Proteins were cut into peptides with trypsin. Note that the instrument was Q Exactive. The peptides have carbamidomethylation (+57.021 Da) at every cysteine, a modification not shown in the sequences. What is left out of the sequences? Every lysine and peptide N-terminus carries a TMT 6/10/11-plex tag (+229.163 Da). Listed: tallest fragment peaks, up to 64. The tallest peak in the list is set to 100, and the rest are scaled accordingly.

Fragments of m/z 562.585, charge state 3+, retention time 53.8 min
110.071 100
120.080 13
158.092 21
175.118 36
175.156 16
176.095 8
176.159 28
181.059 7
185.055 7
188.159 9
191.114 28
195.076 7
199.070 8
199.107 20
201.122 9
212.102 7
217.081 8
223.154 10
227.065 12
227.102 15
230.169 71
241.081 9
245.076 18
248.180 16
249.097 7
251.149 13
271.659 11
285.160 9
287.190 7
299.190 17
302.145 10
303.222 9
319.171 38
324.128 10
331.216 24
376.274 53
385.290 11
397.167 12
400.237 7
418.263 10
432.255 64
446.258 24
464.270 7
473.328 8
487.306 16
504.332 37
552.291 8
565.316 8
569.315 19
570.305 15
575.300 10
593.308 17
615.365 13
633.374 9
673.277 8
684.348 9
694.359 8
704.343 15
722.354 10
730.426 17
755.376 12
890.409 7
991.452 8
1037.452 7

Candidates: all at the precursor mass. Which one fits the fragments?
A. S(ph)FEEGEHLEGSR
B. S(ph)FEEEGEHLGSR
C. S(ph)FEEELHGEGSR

S(ph)FEEEGEHLGSR, listed as B. Count of matched b and y ions: 4 for A, 8 for B and 5 for C.

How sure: near certain
Ion assignments:
immonium H: 110.071
whole tag: 230.169
y4: 432.255
y3: 319.171
y1: 175.118
b2-H3PO4: 446.258
y1-NH3: 158.092
y5: 569.315
b4-H3PO4: 704.343
immonium F: 120.080
y7: 755.376
b1: 397.167
b3-H3PO4: 575.300
internal GEH: 324.128
y3-NH3: 302.145
y5²⁺: 285.160
y5-NH3: 552.291
b3: 673.277
b6-H3PO4: 890.409